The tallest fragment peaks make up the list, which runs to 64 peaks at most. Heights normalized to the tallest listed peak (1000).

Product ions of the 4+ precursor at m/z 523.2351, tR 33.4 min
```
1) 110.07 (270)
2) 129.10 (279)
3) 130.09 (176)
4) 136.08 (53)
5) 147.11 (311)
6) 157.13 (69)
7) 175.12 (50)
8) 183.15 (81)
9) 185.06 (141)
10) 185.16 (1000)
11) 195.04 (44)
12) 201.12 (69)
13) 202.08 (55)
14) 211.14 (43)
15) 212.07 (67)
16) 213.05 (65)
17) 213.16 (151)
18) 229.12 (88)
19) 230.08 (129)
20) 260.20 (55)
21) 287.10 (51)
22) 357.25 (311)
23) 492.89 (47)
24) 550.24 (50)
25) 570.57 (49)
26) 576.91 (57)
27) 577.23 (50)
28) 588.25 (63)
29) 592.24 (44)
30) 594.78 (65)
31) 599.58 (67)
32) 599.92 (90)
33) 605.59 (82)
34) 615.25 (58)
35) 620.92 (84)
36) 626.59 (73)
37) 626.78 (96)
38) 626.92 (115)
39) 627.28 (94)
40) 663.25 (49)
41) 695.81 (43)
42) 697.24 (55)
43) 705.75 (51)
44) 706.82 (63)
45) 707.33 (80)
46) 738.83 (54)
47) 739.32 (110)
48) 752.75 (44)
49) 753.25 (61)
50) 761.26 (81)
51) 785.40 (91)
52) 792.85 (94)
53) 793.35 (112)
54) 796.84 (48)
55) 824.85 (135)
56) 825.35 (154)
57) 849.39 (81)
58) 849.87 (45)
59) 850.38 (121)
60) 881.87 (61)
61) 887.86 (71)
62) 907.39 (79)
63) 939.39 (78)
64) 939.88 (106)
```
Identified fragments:
147.11 y(1)
260.20 y(2)
357.25 y(3)
849.39 y(7)
626.78 y(10)++
738.83 y(12)++
492.89 y(12)+++
824.85 y(14)++
550.24 y(14)+++
881.87 y(15)++
588.25 y(15)+++
939.39 y(16)++
626.59 y(16)+++
213.16 b(2)
129.10 y(1)-H2O
130.09 y(1)-NH3
785.40 y(7)-CH4SO
594.78 y(10)-CH4SO++
792.85 y(14)-CH4SO++
849.87 y(15)-CH4SO++
907.39 y(16)-CH4SO++
185.16 a(2)
183.15 int. PL-CO
201.12 int. ID-CO
202.08 int. DN-CO
211.14 int. PL
229.12 int. ID
230.08 int. DN
287.10 int. DNG
110.07 immonium H
626.92 y(16)+++ isotope
793.35 y(14)-CH4SO++ isotope
825.35 y(14)++ isotope
939.88 y(16)++ isotope
Likeliest peptide: VIDNGDSHHEHGM[+15.9949]C[+57.0215]QPLK
Conf.: almost certain
Other possibilities: none in contention
Elemental formula: C85H132N28O30S2
Calculated mass: 2088.9106 Da
Error: +0.4 ppm
Share of listed intensity explained: 70%
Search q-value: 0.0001
Protein's organism: Dehalobacter restrictus
Precursor neutral mass: 2088.911 Da
Residues the ladder does not order: V1-I2, G5-D6, S7-H8, H9-H11, G12-Q15

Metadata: The sample under study is from Dehalobacter restrictus. Cell-free extracts and soluble and membrane fractions from cultures grown on H2 with tetrachloroethene were analysed by discovery shotgun proteomics. These runs guided peptide selection for a targeted, heavy-peptide quantification. Protease used: trypsin. Precursors were fragmented using HCD; instrument: Orbitrap Exploris 480.